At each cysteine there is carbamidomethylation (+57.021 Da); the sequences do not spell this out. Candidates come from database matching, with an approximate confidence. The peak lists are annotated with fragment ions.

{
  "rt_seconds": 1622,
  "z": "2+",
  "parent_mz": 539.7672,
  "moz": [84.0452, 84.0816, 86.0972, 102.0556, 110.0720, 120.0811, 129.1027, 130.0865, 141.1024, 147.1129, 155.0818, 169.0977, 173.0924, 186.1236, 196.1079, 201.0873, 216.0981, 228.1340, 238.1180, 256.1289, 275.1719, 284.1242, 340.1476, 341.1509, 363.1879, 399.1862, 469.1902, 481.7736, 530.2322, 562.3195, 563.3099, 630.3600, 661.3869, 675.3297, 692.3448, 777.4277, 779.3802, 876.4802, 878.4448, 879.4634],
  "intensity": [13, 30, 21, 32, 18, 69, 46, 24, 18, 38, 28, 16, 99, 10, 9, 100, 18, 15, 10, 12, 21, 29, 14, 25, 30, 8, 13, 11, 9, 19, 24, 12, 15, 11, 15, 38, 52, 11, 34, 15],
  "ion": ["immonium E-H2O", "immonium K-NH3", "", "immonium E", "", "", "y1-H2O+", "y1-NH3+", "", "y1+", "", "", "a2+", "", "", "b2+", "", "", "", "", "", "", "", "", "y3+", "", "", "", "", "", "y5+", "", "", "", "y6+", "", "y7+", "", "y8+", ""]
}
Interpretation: AEVSETVSEK
Posterior probability: 0.99
Mods: none; Formula: C44H75N11O20; Mass error: +0.8 ppm; Intensity explained: 52%; Cleavages seen: 6 of 9; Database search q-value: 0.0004; From protein: Stretchin-Mlck, isoform U (Strn-Mlck, A0A0B4KG35)

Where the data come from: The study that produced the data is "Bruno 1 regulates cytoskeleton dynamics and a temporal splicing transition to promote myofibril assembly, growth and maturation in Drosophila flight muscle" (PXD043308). Sample source (organism): Drosophila melanogaster. The study examines how the CELF family RNA-binding protein Bruno 1 (Bru1) controls myofibril assembly, growth and maturation and a developmental splicing transition in Drosophila indirect flight muscle. Whole-proteome label-free mass spectrometry compared control (w1118) and bru1 mutant (bru1M2) flight muscle at 72 h after puparium formation and in 1-day adults, with 4 biological replicates per genotype, alongside mRNA-Seq. Experimental condition: material: flight muscle. The enzyme used for digestion was trypsin. The spectra come from Q Exactive HF, and fragmentation was by HCD.